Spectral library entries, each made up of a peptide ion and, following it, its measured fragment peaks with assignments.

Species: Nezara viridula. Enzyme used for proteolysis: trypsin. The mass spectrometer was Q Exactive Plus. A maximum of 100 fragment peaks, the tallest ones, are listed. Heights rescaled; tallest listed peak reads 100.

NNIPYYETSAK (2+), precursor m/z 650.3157
129.102[3] "y1-H2O", 136.076[21] "Imm-Y", 147.113[2] "y1", 171.113[4]
184.072[9], 193.098[1], 195.040[4], 200.140[4] "y2-H2O"
201.099[6] "a2", 211.082[3] "b2-H2O", 212.067[20] "b2-NH3", 221.092[3]
228.134[1] "int. NI", 229.093[100] "b2", 233.128[3] "int. PY-CO", 238.118[1]
261.124[4] "int. PY", 280.129[4], 283.141[2], 297.156[5]
305.182[3] "y3", 307.141[3], 308.125[2], 314.182[3] "a3"
324.167[3] "b3-H2O", 325.151[6] "b3-NH3", 334.175[1], 342.177[29] "b3"
406.230[8] "y4", 424.188[3] "int. PYY", 432.225[1], 446.223[1]
460.220[2], 479.730[11] "y8 2+", 492.270[3], 493.266[4]
535.276[4] "y5", 553.230[5] "int. PYYE", 565.269[1], 608.286[2]
636.267[1], 654.271[4], 698.335[8] "y6", 709.335[11]
723.306[1], 741.313[1] "int. PYYETS", 794.339[4], 812.341[1]
822.421[5], 861.399[7] "y7", 909.453[6], 940.442[3] "y8-H2O"
958.452[93] "y8", 966.474[14], 1071.534[5] "y9", 1129.520[3]
1130.545[1], 1186.562[11]
How sure: 99%

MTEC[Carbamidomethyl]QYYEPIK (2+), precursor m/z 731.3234
101.071[3] "Imm-Q", 102.056[8] "Imm-E", 104.053[34] "Imm-M", 108.136[3]
112.076[3], 129.066[5], 129.102[11] "y1-H2O", 130.086[12] "y1-NH3"
133.043[11] "Imm-C(cam)", 136.076[12] "Imm-Y", 147.077[3], 147.113[35] "y1"
160.079[49], 167.081[3], 178.064[4], 183.149[11] "int. PI-CO"
203.103[5] "int. TE-CO", 205.101[42] "a2", 211.144[9] "int. PI", 213.086[4] "int. TE-H2O"
215.085[37] "b2-H2O", 231.097[14] "int. TE", 233.095[28] "b2", 244.075[3]
260.197[9] "y2", 272.069[12] "int. EC[Carbamidomethyl]-H2O", 289.096[15] "int. C[Carbamidomethyl]Q", 290.079[4] "int. EC[Carbamidomethyl]"
293.114[4] "int. YE", 309.117[5], 344.127[24] "b3-H2O", 357.205[3]
357.249[100] "y3", 362.137[5] "b3", 379.165[5], 400.127[13] "int. EC[Carbamidomethyl]Q-H2O"
418.140[3] "int. EC[Carbamidomethyl]Q", 430.241[11], 468.282[19] "y4-H2O", 486.292[34] "y4"
504.158[3] "b4-H2O", 539.193[3], 542.244[5] "y8-NH3 2+", 550.754[11] "y8 2+"
563.192[9], 610.785[45], 649.357[37] "y5", 680.858[5]
689.392[4], 722.813[3] "parent-NH3 2+", 812.418[58] "y6", 843.399[4]
922.463[5] "y7-H2O", 923.457[20] "y7-NH3", 940.481[35] "y7", 941.471[13]
1100.506[54] "y8", 1102.517[3], 1105.419[3], 1212.506[10]
1229.548[50] "y9", 1230.567[21], 1330.604[22] "y10", 1331.583[13]
How sure: 99%

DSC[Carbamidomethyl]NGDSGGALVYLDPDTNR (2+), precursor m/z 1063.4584
175.119[4] "y1", 203.066[1] "b2", 275.080[2] "int. C[Carbamidomethyl]N", 289.160[2] "y2"
345.086[5] "b3-H2O", 363.094[2] "b3", 386.130[2], 386.204[2]
390.209[13] "y3", 430.103[2], 447.128[3] "int. C[Carbamidomethyl]NGD", 477.138[1] "b4"
485.271[1], 517.132[2] "b5-NH3", 534.160[4] "b5", 542.182[1]
558.252[1], 584.279[2] "y5-H2O", 585.260[3] "y5-NH3", 601.304[5]
602.288[100] "y5", 603.194[1], 604.168[1], 614.149[1]
631.176[2] "b6-H2O", 632.162[3] "b6-NH3", 649.185[3] "b6", 655.264[1]
702.208[1], 716.328[2], 717.315[25] "y6", 718.209[1] "b7-H2O"
719.195[2] "b7-NH3", 771.363[1], 815.228[2], 830.398[16] "y7"
832.246[1] "b9-H2O", 833.236[2] "b9-NH3", 850.259[2] "b9", 868.252[1]
885.287[1], 886.257[3], 903.287[4] "b10-H2O", 904.271[5] "b10-NH3"
921.302[5] "b10", 976.449[1], 992.473[3], 993.463[52] "y8"
999.341[3], 1000.361[2], 1016.376[4] "b11-H2O", 1017.362[6] "b11-NH3"
1034.382[5] "b11", 1088.430[1], 1092.531[20] "y9", 1098.417[1]
1115.436[3] "b12-H2O", 1116.433[5] "b12-NH3", 1133.446[6] "b12", 1205.615[14] "y10"
1276.658[4] "y11", 1277.646[3], 1279.499[1] "b13-NH3", 1296.523[2] "b13"
1297.508[1], 1333.671[6] "y12", 1390.694[9] "y13", 1409.609[1] "b14"
1477.727[9] "y14", 1592.745[2] "y15", 1593.765[3], 1649.782[5] "y16"
1763.800[2] "y17", 1764.834[2]
How sure: 99%

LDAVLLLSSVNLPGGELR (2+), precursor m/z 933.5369
136.076[7], 227.175[8] "int. LL", 281.277[8], 284.197[8] "int. AVL"
286.140[12] "int. DAV", 300.155[35] "b3", 371.227[12] "a4", 399.223[45] "b4"
413.240[9], 512.304[51] "b5", 580.371[10], 625.390[33] "b6"
628.340[84] "y6", 738.477[11] "b7", 741.419[23] "y7", 855.470[49] "y8"
954.528[14] "y9", 1041.575[47] "y10", 1128.601[100] "y11", 1241.692[57] "y12"
1242.686[57] "y12 isotope", 1354.765[35] "y13", 1467.862[12] "y14"
How sure: 99%